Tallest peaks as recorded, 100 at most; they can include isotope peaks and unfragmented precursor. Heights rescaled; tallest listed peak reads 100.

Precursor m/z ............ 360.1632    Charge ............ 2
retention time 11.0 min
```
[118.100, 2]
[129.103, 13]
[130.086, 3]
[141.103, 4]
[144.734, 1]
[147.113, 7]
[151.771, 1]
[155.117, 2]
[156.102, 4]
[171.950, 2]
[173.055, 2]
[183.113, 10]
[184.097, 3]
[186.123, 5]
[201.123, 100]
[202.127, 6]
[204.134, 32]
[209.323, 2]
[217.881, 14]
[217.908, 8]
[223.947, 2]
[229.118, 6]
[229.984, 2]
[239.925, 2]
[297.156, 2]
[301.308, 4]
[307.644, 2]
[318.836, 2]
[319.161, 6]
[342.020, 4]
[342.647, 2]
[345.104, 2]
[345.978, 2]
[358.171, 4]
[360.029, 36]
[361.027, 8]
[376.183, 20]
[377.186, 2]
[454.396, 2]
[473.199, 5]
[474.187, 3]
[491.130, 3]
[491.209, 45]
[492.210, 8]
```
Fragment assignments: 147.113 = y1, 204.134 = y2, 319.161 = y3, 376.183 = y4, 491.209 = y5, 229.118 = b2, 129.103 = y1-18, 130.086 = y1-17, 186.123 = y2-18, 358.171 = y4-18, 473.199 = y5-18, 474.187 = y5-17, 201.123 = a2, 173.055 = int. DG, 345.104 = int. DGDG, 202.127 = a2 isotope, 377.186 = y4 isotope, 492.210 = y5 isotope
Candidate peptides:
1. EVDGDGK	0.99
Modifications: none
Explained intensity: 68%
Protein match: Inhibin beta A chain (Inhba, Q04998)
Organism: Mus musculus
Observed mass: 718.312 Da

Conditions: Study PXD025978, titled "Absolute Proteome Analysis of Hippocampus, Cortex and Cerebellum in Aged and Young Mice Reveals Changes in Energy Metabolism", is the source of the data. Sample species: Mus musculus. The digestion used trypsin. Measured on Q Exactive HF (HCD).